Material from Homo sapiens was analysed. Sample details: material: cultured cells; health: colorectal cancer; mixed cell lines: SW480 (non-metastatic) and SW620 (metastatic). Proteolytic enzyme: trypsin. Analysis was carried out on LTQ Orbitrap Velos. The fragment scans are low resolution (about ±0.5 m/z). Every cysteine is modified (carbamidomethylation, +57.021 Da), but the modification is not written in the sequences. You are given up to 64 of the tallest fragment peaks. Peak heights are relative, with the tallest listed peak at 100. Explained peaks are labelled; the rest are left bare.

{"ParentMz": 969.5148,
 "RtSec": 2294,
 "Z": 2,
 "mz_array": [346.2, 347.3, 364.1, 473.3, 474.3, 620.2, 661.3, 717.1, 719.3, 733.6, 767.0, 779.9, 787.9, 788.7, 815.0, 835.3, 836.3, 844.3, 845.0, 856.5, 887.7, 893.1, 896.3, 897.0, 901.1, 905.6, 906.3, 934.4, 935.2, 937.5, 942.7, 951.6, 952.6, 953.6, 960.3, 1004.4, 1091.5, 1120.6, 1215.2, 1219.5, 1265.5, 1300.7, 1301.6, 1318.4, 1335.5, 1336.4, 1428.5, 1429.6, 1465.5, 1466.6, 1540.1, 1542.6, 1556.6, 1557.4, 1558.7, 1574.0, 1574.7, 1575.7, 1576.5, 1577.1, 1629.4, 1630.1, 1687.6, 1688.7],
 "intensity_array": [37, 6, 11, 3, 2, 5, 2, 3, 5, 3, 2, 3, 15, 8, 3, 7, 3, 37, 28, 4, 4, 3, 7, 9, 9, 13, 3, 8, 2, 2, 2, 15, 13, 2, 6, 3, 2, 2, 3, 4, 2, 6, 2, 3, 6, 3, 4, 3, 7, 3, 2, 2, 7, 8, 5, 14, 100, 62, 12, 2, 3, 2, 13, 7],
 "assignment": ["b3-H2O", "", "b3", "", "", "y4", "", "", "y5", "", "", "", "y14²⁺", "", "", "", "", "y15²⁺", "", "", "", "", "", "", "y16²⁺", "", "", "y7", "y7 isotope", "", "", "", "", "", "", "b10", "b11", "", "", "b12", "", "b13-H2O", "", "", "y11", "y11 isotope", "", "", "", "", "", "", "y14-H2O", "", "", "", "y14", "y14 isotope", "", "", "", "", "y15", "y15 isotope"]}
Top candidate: HLIPAANTGESKVFYYK
Estimated probability: 0.99
Mods: none | Elemental formula: C91H136N22O25 | Precursor mass error: +5.3 ppm | Backbone bonds with an ion: 8 of 16 | Protein: 14-3-3 protein epsilon (YWHAE, P62258) | Protein positions: 107-123 | Observed mass: 1937.015 Da | Order taken from the database: P4-A6, N7-E10, F14-K17